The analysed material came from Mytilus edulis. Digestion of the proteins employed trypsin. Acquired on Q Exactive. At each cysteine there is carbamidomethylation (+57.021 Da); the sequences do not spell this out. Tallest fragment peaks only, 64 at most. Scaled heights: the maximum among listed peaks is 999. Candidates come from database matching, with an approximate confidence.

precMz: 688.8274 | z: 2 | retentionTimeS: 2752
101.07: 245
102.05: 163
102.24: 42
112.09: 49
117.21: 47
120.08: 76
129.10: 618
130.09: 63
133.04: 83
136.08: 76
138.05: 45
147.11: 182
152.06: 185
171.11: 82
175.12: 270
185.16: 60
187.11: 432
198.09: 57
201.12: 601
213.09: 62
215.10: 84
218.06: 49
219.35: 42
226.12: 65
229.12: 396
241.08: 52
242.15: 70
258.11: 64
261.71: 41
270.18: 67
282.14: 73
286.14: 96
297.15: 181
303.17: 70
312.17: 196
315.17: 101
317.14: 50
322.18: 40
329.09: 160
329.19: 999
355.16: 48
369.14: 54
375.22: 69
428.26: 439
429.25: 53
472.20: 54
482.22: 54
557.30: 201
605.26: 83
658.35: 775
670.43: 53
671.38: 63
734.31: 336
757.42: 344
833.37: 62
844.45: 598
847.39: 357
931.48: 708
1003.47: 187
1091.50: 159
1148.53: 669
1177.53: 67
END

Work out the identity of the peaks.
mz,ion
175.12,y1
329.19,y3
428.26,y4
557.30,y5
658.35,y6
757.42,y7
844.45,y8
931.48,y9
1148.53,y11
229.12,b2
286.14,b3
312.17,y3-NH3
201.12,a2
187.11,internal SV
218.06,internal GC
102.05,imm E
112.09,imm R-NH3
133.04,imm C(cam)

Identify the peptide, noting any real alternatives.
VEGCSSVTEVPGR (confidence 99%)

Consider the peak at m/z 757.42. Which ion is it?
The signal at m/z 757.42 corresponds to y7, namely the last 7 residues (VTEVPGR), charge 1+.

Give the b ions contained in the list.
b2 and b3.

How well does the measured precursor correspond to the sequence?
Calculation gives m/z 688.8274, hence an error of 0.0 ppm.